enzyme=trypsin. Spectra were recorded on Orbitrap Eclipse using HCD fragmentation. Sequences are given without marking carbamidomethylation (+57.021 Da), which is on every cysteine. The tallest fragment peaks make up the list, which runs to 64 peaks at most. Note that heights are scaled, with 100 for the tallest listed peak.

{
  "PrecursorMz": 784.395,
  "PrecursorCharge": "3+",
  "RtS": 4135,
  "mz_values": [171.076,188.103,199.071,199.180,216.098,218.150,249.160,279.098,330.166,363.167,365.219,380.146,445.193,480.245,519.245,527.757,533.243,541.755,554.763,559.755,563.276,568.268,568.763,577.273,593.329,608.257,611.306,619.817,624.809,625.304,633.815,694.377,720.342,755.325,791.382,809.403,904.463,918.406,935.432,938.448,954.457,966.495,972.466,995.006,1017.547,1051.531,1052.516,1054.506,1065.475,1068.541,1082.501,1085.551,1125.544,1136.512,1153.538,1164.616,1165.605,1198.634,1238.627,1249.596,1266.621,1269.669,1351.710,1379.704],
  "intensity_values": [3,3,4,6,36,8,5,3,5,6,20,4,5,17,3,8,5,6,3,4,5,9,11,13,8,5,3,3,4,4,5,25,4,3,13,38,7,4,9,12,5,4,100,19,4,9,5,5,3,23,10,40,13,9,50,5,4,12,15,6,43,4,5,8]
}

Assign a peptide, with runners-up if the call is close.
TNFGGGRSTGFALIYDTLDFAK
ID confidence: 99%

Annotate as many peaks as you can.
y2 = 218.150; y3 = 365.219; y4 = 480.245; y5 = 593.329; y6 = 694.377; y7 = 809.403; y8 = 972.466; y9 = 1085.551; y10 = 1198.634; y11 = 1269.669; y18++ = 966.495; y19++ = 995.006; y20++ = 1068.541; b2 = 216.098; b3 = 363.167; b10 = 935.432; b11 = 1082.501; b11++ = 541.755; b12 = 1153.538; b12++ = 577.273; b13 = 1266.621; b13++ = 633.815; b14 = 1379.704; y8-H2O = 954.457; b2-NH3 = 199.071; b10-NH3 = 918.406; b11-NH3 = 1065.475; b11-NH3++ = 533.243; b12-NH3 = 1136.512; b12-H2O++ = 568.268; b12-NH3++ = 568.763; b13-NH3 = 1249.596; b13-H2O++ = 624.809; b13-NH3++ = 625.304; a2 = 188.103; a11 = 1054.506; a12 = 1125.544; a13 = 1238.627; a14 = 1351.710; internal-YD = 279.098; internal-DTL = 330.166; internal-YDT = 380.146; internal-DTLD = 445.193

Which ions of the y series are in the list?
y2, y3, y4, y5, y6, y7, y8, y9, y10, y11, y18, y19 and y20.